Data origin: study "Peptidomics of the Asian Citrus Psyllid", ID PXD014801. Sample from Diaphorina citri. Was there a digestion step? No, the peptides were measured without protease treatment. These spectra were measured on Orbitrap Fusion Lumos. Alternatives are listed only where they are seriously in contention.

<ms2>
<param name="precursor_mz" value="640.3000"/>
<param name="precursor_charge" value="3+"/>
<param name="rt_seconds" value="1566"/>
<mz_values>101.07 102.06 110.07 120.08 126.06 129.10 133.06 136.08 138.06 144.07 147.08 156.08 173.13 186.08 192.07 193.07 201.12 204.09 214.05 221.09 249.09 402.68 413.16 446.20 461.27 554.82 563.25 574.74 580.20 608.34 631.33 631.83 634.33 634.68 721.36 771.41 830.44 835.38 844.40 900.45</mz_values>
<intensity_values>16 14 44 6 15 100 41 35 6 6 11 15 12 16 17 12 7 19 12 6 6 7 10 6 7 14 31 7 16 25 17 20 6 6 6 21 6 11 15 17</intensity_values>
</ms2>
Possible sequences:
#1 TM[+15.9949]KADPSGSQEYFKTVN | 99%
Modified residues: oxidation on M2 | Molecular formula: C82H127N21O30S | Monoisotopic mass: 1917.8778 Da | Error: +0.2 ppm | Matched intensity: 41% | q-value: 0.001 | Protein match: thioredoxin-dependent peroxiredoxin (LOC103507521, A0A1S4E9G9) | Position in protein: 179-195 | Neutral mass: 1917.878 Da | Order not shown by the fragments: T1-M2, K3-D5, P6-G8, K14-T15
Interpreted peaks: 133.06: y1, 461.27: y4, 608.34: y5, 771.41: y6, 900.45: y7, 249.09: b2, 563.25: b5, 402.68: b8++, 446.20: b9++, 574.74: b11++, 844.40: b15++, 835.38: b15-H2O++, 221.09: a2, 101.07: Imm-Q, 102.06: Imm-E, 120.08: Imm-F, 136.08: Imm-Y